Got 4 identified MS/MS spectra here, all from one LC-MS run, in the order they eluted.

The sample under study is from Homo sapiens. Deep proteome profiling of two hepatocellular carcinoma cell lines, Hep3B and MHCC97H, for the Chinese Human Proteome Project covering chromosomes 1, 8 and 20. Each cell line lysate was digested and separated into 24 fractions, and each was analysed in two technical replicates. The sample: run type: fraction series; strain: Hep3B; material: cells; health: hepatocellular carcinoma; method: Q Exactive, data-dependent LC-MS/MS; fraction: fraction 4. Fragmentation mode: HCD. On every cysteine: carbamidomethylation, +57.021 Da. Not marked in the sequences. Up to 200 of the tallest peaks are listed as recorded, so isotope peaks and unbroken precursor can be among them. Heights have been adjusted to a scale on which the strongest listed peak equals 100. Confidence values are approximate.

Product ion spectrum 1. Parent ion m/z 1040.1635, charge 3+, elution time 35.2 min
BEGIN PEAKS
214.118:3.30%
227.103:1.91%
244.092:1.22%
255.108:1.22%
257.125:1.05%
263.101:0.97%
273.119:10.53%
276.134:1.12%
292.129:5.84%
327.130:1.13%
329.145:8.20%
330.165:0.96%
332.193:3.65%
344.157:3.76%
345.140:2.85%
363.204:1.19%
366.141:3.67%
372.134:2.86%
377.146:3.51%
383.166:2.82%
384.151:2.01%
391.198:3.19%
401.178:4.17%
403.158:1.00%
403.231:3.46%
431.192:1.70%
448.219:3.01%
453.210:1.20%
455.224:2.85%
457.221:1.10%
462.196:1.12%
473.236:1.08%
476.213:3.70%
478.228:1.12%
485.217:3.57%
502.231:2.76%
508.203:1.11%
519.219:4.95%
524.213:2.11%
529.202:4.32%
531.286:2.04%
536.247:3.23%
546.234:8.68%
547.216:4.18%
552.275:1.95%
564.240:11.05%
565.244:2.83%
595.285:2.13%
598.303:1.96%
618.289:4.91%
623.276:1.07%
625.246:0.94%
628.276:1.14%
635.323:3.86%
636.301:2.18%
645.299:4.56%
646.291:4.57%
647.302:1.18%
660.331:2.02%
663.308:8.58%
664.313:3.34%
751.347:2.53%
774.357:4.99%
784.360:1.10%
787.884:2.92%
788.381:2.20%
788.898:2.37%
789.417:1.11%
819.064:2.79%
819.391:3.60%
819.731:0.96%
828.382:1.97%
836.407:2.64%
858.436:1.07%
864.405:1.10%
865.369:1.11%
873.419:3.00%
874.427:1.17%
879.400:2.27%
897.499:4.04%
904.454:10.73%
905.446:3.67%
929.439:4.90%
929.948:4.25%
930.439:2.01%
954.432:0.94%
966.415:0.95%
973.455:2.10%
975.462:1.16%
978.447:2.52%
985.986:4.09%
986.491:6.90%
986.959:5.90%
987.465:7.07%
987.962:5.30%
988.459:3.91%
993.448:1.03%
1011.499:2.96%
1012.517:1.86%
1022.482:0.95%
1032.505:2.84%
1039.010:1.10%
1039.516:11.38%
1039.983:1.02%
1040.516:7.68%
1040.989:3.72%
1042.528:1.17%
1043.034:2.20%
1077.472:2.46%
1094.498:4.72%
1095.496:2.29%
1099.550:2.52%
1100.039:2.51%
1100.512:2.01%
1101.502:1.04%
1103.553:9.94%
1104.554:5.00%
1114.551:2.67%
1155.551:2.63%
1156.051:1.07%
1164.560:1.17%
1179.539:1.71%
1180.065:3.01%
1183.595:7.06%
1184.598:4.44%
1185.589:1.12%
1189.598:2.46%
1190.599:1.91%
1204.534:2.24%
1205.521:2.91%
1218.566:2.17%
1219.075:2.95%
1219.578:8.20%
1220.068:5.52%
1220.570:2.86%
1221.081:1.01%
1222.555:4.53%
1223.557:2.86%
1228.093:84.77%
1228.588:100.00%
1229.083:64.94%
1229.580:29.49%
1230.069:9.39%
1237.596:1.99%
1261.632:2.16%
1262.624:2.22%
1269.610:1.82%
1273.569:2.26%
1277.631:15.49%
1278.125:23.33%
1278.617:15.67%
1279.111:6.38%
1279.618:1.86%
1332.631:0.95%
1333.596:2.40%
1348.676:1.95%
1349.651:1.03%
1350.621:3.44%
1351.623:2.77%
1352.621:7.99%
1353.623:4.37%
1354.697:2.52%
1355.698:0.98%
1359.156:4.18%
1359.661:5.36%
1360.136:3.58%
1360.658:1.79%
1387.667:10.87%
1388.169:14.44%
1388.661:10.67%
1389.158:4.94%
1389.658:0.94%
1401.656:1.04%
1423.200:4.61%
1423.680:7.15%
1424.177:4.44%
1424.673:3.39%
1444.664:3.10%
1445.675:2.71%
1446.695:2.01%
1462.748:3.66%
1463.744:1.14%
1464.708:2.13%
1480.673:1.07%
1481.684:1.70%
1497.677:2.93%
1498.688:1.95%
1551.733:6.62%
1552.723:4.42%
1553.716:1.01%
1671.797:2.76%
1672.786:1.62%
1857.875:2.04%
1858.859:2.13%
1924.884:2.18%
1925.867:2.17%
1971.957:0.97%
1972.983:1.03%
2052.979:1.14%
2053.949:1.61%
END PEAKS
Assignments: 1228.59 y23++ M+1, 1228.09 y23++, 1229.08 y23++ M+2, 1229.58 y23++ M+3, 1278.13 y24++ M+1, 1278.62 y24++ M+2, 1277.63 y24++, 1388.17 y26++ M+1, 564.24 b6, 1387.67 y26++, 904.45 y8, 1388.66 y26++ M+2, 273.12 b3, 1103.55 y11, 546.23 b6-H2O, 663.31 b7, 329.15 int. EQA, 1219.58 y23-NH3++, 986.49 y19++ M+1, 1279.11 y24++ M+3, 292.13 int. AGY, 1359.66 y25++ M+1, 1104.55 y11 M+1, 1389.16 y26++ M+3, 929.44 y18++, 1423.20 y27++, 646.29 b7-NH3, 645.30 b7-H2O, 929.95 y18++ M+1, 1359.16 y25++, 547.22 b6-NH3, 401.18 b5, 985.99 y19++, 344.16 b4, 476.21 int. FEQA, 332.19 y3, 485.22 int. PCNI, 403.23 y4, 1350.62 y25-NH3++, 664.31 b7 M+1, 536.25 a6, 391.20 int. AGYV, 1444.66 y14, 372.13 int. PCN, 1032.51 y10, 565.24 b6 M+1, 383.17 b5-H2O, 502.23 int. PFEQ, 1671.80 y16, 1445.68 y14 M+1, 836.41 y16++, 1099.55 y21++, 1043.03 y20++ M+1, 1218.57 y12, 1857.88 y18, 531.29 y5, 660.33 y6, 384.15 b5-NH3, 598.30 int. PCNIL, 552.28 y11++, 227.10 int. PE, 1672.79 y16 M+1, 244.09 int. DAG, 255.11 b3-H2O, 1042.53 y20++, 327.13 b4-NH3, 257.13 int. GQA
Candidate: SGQAGYVPCNILGEARPEDAGAPFEQAGQK as its M+1 isotope
Confidence: strong
PTMs: only the fixed ones; Chemical formula: C133H205N39O46S; From protein: Epidermal growth factor receptor kinase substrate 8-like protein 2 (EPS8L2, Q9H6S3); Protein positions: 535-564

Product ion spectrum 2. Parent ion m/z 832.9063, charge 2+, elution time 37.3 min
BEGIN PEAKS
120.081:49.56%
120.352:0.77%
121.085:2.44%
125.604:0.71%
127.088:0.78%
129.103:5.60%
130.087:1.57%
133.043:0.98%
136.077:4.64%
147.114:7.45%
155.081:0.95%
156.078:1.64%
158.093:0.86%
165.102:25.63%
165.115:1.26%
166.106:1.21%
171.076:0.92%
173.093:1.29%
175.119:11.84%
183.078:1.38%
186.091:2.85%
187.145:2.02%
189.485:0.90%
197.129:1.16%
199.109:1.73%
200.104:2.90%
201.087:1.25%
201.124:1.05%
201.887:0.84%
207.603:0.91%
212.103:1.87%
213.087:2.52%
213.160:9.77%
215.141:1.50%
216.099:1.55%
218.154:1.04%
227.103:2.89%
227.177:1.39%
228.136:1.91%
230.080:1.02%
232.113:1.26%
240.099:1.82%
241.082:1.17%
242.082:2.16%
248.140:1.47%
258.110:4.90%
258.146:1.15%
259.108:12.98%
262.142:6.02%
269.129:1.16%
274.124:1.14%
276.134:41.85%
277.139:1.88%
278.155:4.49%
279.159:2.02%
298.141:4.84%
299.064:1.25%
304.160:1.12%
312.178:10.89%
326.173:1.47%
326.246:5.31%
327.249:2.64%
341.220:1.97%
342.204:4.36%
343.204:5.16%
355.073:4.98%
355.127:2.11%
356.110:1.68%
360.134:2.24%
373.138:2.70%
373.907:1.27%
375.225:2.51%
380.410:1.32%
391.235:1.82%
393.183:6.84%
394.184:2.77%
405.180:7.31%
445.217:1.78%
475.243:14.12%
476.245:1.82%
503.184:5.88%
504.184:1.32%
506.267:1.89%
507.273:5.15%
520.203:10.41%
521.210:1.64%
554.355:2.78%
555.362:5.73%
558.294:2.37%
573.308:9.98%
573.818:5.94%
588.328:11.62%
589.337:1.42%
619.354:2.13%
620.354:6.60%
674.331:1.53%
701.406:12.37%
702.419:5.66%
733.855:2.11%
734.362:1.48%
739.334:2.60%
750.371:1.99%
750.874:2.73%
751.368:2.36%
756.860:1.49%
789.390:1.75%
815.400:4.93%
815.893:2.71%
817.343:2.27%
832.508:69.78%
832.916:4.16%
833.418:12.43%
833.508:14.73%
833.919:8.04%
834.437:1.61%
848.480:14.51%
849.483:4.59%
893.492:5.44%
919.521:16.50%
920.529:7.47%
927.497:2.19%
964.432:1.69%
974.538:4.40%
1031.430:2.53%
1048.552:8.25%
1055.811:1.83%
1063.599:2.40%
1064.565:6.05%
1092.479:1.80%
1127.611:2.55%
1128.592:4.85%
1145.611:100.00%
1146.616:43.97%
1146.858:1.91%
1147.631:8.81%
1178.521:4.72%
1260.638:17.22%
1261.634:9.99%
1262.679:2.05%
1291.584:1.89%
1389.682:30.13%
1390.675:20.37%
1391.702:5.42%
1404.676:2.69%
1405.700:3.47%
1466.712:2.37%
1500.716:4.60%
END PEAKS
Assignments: 1145.61 y9, 120.08 imm(F), 1146.62 y9 M+1, 276.13 b2, 1389.68 y11, 1390.68 y11 M+1, 1260.64 y10, 919.52 y7, 848.48 y6, 475.24 y3, 259.11 b2-NH3, 701.41 y5, 175.12 y1, 588.33 y4, 312.18 y2, 520.20 b4, 1261.63 y10 M+1, 573.31 y9++, 1048.55 y8, 920.53 y7 M+1, 405.18 b3, 503.18 b4-NH3, 258.11 int. QE, 1128.59 y9-NH3, 298.14 int. PEA, 136.08 imm(Y), 1500.72 y12-NH3, 849.48 y6 M+1, 227.10 int. PE, 750.87 y12-H2O++ M+1, 373.14 int. QED, 1127.61 y9-H2O, 213.09 int. DP, 121.09 imm(F) M+1, 558.29 int. PEAFL, 817.34 b7, 355.13 int. QED-H2O, 750.37 y12-H2O++, 277.14 b2 M+1, 240.10 int. QE-H2O, 476.25 y3 M+1, 199.11 int. PE-CO, 521.21 b4 M+1, 248.14 a2, 589.34 y4 M+1, 227.18 int. LL, 183.08 int. EA-H2O, 504.18 b4-NH3 M+1, 173.09 int. EA-CO, 201.09 int. EA, 158.09 y1-NH3
Candidate: FQEDPEAFLLYHR
Confidence: very strong
PTMs: none; Chemical formula: C78H109N19O22; From protein: Ribosomal RNA-processing protein 8 (RRP8, O43159); Protein positions: 270-282

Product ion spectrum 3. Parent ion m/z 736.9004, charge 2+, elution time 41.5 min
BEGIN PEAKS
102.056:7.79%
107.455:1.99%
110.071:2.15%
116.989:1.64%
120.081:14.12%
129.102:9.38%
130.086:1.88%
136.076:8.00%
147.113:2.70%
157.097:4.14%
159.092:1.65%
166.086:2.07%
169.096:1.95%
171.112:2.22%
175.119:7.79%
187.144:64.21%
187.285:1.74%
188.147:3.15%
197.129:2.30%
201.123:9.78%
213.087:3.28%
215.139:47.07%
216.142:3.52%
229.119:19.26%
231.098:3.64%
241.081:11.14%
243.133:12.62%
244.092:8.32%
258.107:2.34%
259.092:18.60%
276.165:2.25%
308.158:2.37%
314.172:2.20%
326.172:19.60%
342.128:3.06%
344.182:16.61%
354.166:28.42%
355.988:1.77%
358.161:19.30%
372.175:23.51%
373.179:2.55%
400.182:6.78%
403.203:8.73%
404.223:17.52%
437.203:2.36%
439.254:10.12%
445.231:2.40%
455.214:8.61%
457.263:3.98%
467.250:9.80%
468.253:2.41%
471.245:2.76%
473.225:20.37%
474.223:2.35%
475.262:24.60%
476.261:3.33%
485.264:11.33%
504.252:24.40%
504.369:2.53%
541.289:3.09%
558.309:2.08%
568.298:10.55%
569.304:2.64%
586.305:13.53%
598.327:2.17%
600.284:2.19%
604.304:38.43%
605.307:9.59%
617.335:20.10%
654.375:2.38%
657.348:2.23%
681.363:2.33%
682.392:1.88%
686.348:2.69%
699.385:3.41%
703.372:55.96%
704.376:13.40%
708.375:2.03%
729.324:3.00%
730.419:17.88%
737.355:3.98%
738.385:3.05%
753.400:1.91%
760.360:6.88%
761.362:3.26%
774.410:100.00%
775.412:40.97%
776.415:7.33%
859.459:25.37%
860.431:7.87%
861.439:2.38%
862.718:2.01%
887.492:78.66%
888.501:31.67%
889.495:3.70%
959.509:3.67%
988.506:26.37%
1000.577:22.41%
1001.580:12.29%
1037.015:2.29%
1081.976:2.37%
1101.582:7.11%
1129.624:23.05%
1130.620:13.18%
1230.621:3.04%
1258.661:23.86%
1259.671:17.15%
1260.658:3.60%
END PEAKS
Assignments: 774.41 y8, 887.49 y9, 187.14 a2, 703.37 y7, 215.14 b2, 775.41 y8 M+1, 604.30 y6, 888.50 y9 M+1, 354.17 int. LEE-H2O, 475.26 y5, 1258.66 y12, 372.18 int. LEE, 1129.62 y11, 1000.58 y10, 473.23 b4, 326.17 b3-H2O, 229.12 int. VE, 259.09 int. EE, 404.22 y4, 1259.67 y12 M+1, 344.18 b3, 586.31 b5, 704.38 y7 M+1, 1130.62 y11 M+1, 243.13 int. LE, 1001.58 y10 M+1, 241.08 int. EE-H2O, 568.30 b5-H2O, 201.12 int. VE-CO, 605.31 y6 M+1, 455.21 b4-H2O, 102.06 imm(E), 175.12 y1, 776.42 y8 M+2, 231.10 int. EE-CO, 216.14 b2 M+1, 699.39 b6, 476.26 y5 M+1, 188.15 a2 M+1, 686.35 y7-NH3, 569.30 b5-H2O M+1, 373.18 int. LEE M+1, 445.23 a4, 258.11 int. EAG, 197.13 b2-H2O, 276.17 y2, 171.11 int. AV, 558.31 a5
Candidate: TLEELLAVEAGATR
Confidence: very strong
PTMs: none; Chemical formula: C63H109N17O23; From protein: U8 snoRNA-decapping enzyme (NUDT16, Q96DE0); Protein positions: 116-129

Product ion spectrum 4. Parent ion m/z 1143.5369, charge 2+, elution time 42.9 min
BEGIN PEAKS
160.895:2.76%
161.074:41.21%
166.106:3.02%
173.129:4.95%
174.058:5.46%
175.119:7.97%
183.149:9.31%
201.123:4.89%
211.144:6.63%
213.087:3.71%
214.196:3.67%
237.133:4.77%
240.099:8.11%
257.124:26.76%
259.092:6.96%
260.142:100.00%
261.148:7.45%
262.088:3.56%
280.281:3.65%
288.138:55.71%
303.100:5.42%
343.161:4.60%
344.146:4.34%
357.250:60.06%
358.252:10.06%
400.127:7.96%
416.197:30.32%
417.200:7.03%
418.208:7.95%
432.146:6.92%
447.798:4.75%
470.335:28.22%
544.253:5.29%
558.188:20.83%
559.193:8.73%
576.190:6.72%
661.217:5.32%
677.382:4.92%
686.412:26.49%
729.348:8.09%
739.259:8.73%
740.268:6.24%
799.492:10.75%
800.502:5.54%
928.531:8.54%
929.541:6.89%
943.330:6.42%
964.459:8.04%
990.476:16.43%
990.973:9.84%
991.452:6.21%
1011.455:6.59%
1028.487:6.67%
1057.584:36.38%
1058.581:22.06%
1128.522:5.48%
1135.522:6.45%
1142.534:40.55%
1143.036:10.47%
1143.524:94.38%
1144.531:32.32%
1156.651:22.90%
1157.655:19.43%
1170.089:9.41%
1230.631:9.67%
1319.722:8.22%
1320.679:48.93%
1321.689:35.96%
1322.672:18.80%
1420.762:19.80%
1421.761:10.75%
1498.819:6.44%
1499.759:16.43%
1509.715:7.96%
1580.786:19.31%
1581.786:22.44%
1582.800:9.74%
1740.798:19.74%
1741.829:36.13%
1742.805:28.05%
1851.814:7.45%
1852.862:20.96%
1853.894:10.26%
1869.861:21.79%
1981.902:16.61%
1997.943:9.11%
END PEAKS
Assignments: 1143.52 precursor++, 357.25 y3, 1057.58 y9, 470.34 y4, 686.41 y6, 1156.65 y10, 1581.79 y13 M+1, 1058.58 y9 M+1, 1420.76 y12, 1740.80 y14, 1157.66 y10 M+1, 1580.79 y13, 990.48 y16-NH3++, 799.49 y7, 1421.76 y12 M+1, 358.25 y3 M+1, 990.97 y16-NH3++ M+1, 1582.80 y13 M+2, 928.53 y8, 1319.72 y11, 929.54 y8 M+1
Candidate: [+43.0058]-M[+15.9949]VQQCCTYVEEITDLPIK
Confidence: strong
PTMs: carbamylation on the N-terminus and oxidation on M1; Chemical formula: C96H156N24O34S3; From protein: 26S proteasome non-ATPase regulatory subunit 12 (PSMD12, O00232); Protein positions: 104-121